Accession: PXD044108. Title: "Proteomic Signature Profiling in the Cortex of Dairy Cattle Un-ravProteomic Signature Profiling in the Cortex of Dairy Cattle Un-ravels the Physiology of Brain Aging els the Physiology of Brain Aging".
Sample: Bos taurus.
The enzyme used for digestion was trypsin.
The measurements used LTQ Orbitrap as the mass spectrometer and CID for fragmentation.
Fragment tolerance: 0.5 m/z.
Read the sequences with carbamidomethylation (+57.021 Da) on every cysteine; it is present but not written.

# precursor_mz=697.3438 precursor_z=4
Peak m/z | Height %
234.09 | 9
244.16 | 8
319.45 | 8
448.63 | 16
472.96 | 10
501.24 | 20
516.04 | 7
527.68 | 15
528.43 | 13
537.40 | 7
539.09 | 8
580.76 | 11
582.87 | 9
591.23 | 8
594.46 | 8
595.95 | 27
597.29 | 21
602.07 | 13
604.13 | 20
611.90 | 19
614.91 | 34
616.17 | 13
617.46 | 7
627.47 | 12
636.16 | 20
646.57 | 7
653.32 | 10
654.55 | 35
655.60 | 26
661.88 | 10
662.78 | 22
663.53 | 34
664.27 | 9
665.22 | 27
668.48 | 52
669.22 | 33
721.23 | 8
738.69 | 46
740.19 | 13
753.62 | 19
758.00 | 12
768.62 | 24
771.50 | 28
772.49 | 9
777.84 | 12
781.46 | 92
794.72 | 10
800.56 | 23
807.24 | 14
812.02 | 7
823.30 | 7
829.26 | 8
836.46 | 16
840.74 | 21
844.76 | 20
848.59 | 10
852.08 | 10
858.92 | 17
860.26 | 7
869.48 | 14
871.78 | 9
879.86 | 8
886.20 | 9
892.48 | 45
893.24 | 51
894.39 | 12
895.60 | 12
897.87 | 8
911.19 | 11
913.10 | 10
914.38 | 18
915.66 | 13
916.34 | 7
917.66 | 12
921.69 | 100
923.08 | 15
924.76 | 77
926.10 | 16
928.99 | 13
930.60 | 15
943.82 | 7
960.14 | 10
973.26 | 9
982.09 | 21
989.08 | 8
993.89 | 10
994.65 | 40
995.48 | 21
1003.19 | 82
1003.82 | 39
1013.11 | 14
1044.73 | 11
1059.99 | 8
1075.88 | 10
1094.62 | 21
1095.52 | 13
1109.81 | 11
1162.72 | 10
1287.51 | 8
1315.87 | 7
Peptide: HIDCAAIYGNETEIGEALKEN[Deamidated]VGPGK
Certainty: low, 45%
Lower-ranked matches: HIDCAAIYGN[Deamidated]ETEIGEALKENVGPGK - very low, 30%; HIDCAAIYGNETEIGEALKENVGPGK as its M+1 isotope - very low, 5%
Protein: Aldo-keto reductase family 1 member A1 (AKR1A1, Q3ZCJ2) | Taxon: Bos taurus
Peak assignments, assuming the first: y_18²⁺ 921.69, b_7 781.46, y_19²⁺ 1003.19, b_6 668.48, y_17²⁺ 893.24, y_19-H2O²⁺ 994.65, b_5 597.29, b_9²⁺ 501.24, y_16²⁺ 836.46, b_17²⁺ 923.08, b_14²⁺ 794.72, b_8²⁺ 472.96, y_14²⁺ 721.23, y_8 829.26, y_20²⁺ 1059.99, a_8 916.34